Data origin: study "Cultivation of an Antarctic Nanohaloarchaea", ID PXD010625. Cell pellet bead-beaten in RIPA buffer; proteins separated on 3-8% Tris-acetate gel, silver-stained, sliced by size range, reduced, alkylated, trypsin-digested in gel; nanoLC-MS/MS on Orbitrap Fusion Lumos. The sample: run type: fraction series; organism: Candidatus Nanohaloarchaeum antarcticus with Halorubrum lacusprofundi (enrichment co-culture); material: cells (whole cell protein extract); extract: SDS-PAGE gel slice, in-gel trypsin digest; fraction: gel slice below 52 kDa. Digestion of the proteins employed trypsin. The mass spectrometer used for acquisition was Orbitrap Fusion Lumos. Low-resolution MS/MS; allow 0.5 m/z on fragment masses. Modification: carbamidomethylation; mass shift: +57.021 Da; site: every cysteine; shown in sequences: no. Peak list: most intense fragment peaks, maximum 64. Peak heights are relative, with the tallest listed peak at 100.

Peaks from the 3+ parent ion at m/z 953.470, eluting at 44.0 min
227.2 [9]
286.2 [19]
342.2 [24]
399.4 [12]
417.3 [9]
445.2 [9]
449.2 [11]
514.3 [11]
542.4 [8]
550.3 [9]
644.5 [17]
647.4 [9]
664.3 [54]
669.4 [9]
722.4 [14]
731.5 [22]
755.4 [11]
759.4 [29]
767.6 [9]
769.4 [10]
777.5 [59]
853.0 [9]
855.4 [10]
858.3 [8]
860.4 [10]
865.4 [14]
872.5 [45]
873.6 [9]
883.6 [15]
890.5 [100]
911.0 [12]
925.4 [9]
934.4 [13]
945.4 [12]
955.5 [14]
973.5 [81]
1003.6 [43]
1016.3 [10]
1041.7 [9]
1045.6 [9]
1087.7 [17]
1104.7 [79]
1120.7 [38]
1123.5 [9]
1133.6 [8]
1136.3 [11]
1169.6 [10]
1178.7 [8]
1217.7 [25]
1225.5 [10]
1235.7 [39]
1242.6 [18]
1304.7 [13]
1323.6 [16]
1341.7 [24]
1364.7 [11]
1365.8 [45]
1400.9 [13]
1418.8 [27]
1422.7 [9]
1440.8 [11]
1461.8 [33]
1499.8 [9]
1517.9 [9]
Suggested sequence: VWIDEDNTPDGVVNSLTIILNTGGCR
Certainty: very strong
Chemical formula: C122H196N34O43S
Matched intensity: 59%
Bonds covered: 17 of 25
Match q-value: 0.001
Marked peaks: 286.2 [b2], 399.4 [b3], 449.2 [y4], 514.3 [b4], 550.3 [y5], 664.3 [y6], 759.4 [y14++ or y7-H2O], 777.5 [y7], 855.4 [b7-NH3], 872.5 [b7], 873.6 [b7 isotope], 890.5 [y8], 955.5 [b8-H2O], 973.5 [b8], 1003.6 [y9], 1041.7 [b19++], 1104.7 [y10], 1217.7 [y11], 1225.5 [b11-NH3], 1242.6 [b11], 1304.7 [y12], 1323.6 [b12-H2O], 1341.7 [b12], 1418.8 [y13], 1422.7 [b13-H2O], 1440.8 [b13], 1499.8 [y14-H2O], 1517.9 [y14]